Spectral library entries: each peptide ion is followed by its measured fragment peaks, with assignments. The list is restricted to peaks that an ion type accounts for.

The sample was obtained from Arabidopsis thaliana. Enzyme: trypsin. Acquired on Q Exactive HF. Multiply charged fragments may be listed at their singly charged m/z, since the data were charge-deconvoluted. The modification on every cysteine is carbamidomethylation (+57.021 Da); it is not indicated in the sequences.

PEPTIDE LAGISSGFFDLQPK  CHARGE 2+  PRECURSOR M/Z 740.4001
1. 120.081 -> 320 F immonium
2. 129.103 -> 98 y1-H2O
3. 143.118 -> 385 internal GI-CO
4. 147.113 -> 124 y1
5. 157.133 -> 255 a2
6. 171.113 -> 158 internal GI
7. 185.129 -> 387 b2
8. 242.150 -> 907 b3
9. 244.165 -> 448 y2
10. 485.307 -> 148 y4
11. 747.402 -> 125 y6
12. 894.466 -> 129 y7
13. 951.493 -> 297 y8
14. 1038.526 -> 371 y9
15. 1125.557 -> 1000 y10
16. 1295.668 -> 220 y12
Estimated confidence: 99%

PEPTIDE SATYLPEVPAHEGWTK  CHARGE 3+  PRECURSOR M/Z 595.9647
1. 129.102 -> 81 y1-H2O
2. 130.087 -> 47 y1-NH3
3. 131.082 -> 155 a2
4. 136.076 -> 149 Y immonium
5. 147.113 -> 78 y1
6. 159.077 -> 150 b2
7. 199.108 -> 88 internal PE-CO
8. 227.103 -> 421 internal PE
9. 237.123 -> 185 internal TY-CO
10. 242.113 -> 83 b3-H2O
11. 260.124 -> 91 b3
12. 265.118 -> 206 internal TY
13. 326.171 -> 280 internal PEV
14. 340.186 -> 48 internal LPE
15. 405.178 -> 94 b4-H2O
16. 491.259 -> 49 y4
17. 518.260 -> 50 b5-H2O
18. 620.305 -> 67 y5
19. 682.357 -> 81 y12 2+
20. 757.360 -> 77 y6
21. 925.452 -> 896 y8
22. 1024.518 -> 200 y9
23. 1250.615 -> 1000 y11
Estimated confidence: 99%